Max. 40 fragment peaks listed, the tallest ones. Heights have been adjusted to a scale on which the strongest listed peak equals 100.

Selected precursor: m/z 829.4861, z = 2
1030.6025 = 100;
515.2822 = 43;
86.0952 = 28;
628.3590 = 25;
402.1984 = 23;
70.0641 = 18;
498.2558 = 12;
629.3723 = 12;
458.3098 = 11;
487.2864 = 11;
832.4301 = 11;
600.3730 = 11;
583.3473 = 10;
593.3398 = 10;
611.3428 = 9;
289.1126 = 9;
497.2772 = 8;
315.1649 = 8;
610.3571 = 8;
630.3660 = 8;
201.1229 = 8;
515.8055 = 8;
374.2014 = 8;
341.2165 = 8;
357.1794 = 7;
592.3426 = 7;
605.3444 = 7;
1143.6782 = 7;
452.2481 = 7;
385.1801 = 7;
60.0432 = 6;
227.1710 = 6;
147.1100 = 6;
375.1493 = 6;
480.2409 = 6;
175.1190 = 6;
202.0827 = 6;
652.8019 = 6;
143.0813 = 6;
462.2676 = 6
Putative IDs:
1) LSSNLIPQYAIAVLR (prob. 90%)
Modifications: none | Theoretical neutral mass: 1656.9563 Da | Mass error: +0.8 ppm | Intensity explained: 66% | Observed mass: 1656.958 Da | Order not shown by the fragments: L1-S2, S3-N4, P7-I11, A12-L14
Annotation: 60.0432 -> immonium S; 70.0641 -> immonium P; 86.0952 -> immonium L/I; 175.1190 -> y1; 201.1229 -> b2; 202.0827 -> int(SN); 289.1126 -> int(SSN); 315.1649 -> int(SNL); 341.2165 -> int(NLI); 374.2014 -> a4; 402.1984 -> b4; 458.3098 -> y4; 487.2864 -> a5; 498.2558 -> b5-NH3; 515.2822 -> b5; 515.8055 -> y9²⁺; 610.3571 -> b6-H2O; 611.3428 -> b6-NH3; 1030.6025 -> y9; 1143.6782 -> y10

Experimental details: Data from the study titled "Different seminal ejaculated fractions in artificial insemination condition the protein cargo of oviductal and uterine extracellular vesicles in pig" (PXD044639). Source organism: Sus scrofa domesticus. Recorded for this sample: strain: Large White x Landrace crossbred sows; time: day 6 after onset of estrus or insemination; method: Agilent 6550 Q-TOF, reversed-phase C18, positive ESI, auto MS/MS. The proteins had been digested by trypsin. The technique used to fragment the peptides was CID.